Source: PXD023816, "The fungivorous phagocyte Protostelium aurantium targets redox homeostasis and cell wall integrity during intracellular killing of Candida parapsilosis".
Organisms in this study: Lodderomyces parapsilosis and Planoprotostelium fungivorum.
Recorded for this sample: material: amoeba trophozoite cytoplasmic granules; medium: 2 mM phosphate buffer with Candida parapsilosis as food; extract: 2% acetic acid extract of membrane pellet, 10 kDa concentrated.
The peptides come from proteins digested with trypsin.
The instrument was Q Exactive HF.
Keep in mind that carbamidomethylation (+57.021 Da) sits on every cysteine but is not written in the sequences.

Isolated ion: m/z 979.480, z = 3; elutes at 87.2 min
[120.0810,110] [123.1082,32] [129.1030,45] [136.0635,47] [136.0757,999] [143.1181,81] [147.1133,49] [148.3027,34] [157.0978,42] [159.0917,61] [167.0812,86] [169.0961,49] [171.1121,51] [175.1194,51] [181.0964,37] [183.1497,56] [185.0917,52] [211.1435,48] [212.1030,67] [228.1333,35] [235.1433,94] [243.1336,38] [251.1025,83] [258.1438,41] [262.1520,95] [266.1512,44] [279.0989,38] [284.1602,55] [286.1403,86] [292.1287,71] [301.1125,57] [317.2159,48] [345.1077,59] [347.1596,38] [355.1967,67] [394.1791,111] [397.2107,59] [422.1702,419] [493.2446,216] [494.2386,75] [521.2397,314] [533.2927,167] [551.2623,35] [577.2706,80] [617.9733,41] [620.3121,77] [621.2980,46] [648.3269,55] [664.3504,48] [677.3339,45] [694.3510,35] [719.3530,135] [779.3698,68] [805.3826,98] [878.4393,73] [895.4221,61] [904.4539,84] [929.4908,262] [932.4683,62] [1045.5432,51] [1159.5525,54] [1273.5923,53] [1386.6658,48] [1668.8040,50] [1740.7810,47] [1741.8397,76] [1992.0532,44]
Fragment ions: 147.11 [y1] | 317.22 [y3] | 533.29 [y5] | 648.33 [y6] | 719.35 [y7] | 929.49 [y9] | 1159.55 [y11] | 1273.59 [y12] | 1386.67 [y13] | 422.17 [b3] | 521.24 [b4] | 620.31 [b5] | 677.33 [b6] | 129.10 [y1-H2O] | 258.14 [y5-H2O++] | 394.18 [a3] | 493.24 [a4] | 143.12 [int(GL-CO)] | 157.10 [int(VG)] | 167.08 [int(PS-H2O)] | 171.11 [int(GL)] | 183.15 [int(PI-CO)] | 185.09 [int(PS)] | 211.14 [int(PI)] | 228.13 [int(LN)] | 251.10 [int(DY-CO)] | 266.15 [int(PSV-H2O)] | 279.10 [int(DY)] | 284.16 [int(PSV)] | 286.14 [int(GLD)] | 292.13 [int(YQ)] | 355.20 [int(PSVA)] | 397.21 [int(DPIA)] | 120.08 [F immonium] | 136.08 [Y immonium]
Hits:
1) [Gln->pyro-Glu]-QFYVVGLDYQPSVALNDDPIADSEGLK	99%
Modified residues: cyclisation to pyroglutamate on the N-terminus
Formula: C133H198N30O45
Monoisotopic mass: 2935.4127 Da
Bonds covered: 13 of 26
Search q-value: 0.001
From protein: X8 domain-containing protein (PROFUN_12155, A0A2P6N8B9)
Protein's organism: Planoprotostelium fungivorum
Observed mass: 2935.418 Da